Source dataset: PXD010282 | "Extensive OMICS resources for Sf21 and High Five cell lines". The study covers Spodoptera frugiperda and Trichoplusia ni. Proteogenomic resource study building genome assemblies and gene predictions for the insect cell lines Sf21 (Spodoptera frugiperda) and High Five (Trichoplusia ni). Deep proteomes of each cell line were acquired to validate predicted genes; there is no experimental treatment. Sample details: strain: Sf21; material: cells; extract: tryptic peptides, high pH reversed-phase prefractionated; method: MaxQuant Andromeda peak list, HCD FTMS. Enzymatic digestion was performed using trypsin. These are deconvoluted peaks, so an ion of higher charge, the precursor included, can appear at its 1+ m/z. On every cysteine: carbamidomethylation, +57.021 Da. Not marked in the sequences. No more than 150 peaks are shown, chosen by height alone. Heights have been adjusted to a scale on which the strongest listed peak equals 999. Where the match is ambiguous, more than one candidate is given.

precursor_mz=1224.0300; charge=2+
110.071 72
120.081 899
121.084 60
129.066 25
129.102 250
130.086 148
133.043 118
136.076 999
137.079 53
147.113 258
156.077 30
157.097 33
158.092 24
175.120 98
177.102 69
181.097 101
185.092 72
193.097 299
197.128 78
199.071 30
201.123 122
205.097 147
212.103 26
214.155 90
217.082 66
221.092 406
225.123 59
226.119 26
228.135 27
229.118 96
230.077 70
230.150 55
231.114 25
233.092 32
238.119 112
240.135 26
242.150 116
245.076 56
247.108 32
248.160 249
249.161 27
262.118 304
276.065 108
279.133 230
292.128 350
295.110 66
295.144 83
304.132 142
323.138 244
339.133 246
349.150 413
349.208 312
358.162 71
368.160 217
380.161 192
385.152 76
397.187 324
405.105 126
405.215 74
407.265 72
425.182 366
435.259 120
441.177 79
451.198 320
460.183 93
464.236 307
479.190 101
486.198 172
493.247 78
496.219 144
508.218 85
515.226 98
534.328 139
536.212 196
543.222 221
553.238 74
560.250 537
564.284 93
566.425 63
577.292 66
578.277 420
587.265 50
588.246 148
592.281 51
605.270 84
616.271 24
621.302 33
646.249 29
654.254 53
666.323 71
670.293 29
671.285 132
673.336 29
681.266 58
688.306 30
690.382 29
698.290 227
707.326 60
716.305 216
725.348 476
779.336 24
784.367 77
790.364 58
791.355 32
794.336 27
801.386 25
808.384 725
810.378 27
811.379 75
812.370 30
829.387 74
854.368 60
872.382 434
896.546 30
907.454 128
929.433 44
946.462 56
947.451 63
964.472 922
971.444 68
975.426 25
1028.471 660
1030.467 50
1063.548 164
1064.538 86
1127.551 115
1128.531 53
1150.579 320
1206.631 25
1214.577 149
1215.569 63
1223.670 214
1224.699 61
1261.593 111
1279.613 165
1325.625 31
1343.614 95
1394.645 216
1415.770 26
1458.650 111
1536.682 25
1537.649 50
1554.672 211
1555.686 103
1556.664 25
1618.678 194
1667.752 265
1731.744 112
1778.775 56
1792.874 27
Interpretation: YGFGYQLCDESVGVM[Oxidation]FNDTTK
Match confidence: 99%
Elemental formula: C107H155N25O37S2
Calculated mass: 2446.0457 Da
Explained intensity: 72%
Bond coverage: 19 of 20
Stretches of unproven order: Y1-G2
Annotated peaks: 147.113 y1; 248.160 y2; 349.208 y3; 464.236 y4; 578.277 y5; 725.348 y6; 872.382 y7; 971.444 y8; 1028.471 y9; 1127.551 y10; 1214.577 y11; 1343.614 y12; 1458.650 y13; 1618.678 y14; 1731.744 y15; 221.092 b2; 368.160 b3; 425.182 b4; 588.246 b5; 716.305 b6; 829.387 b7; 129.102 y1-H2O; 130.086 y1-NH3; 230.150 y2-H2O; 707.326 y6-H2O; 808.384 y7-CH4SO; 854.368 y7-H2O; 907.454 y8-CH4SO; 964.472 y9-CH4SO; 1063.548 y10-CH4SO; 1150.579 y11-CH4SO; 1279.613 y12-CH4SO; 1394.645 y13-CH4SO; 1554.672 y14-CH4SO; 1667.752 y15-CH4SO; 698.290 b6-H2O; 811.379 b7-H2O; 812.370 b7-NH3; 193.097 a2; 397.187 a4; 560.250 a5; 688.306 a6; 157.097 int(VG); 177.102 int(GF-CO); 199.071 int(ES-H2O); 205.097 int(GF); 214.155 int(QL-CO); 217.082 int(ES); 230.077 int(ND); 242.150 int(QL); 245.076 int(DE); 262.118 int(FN); 276.065 int(CD); 292.128 int(YQ); 295.110 int(M[Oxidation]F); 304.132 int(GVM[Oxidation]); 349.150 int(GYQ); 405.105 int(CDE); 405.215 int(YQL); 451.198 int(GVM[Oxidation]F); 496.219 int(FGYQ); 120.081 Imm-F; 133.043 Imm-C(cam); 136.076 Imm-Y; 121.084 Imm-F isotope; 137.079 Imm-Y isotope; 249.161 y2 isotope; 1555.686 y14-CH4SO isotope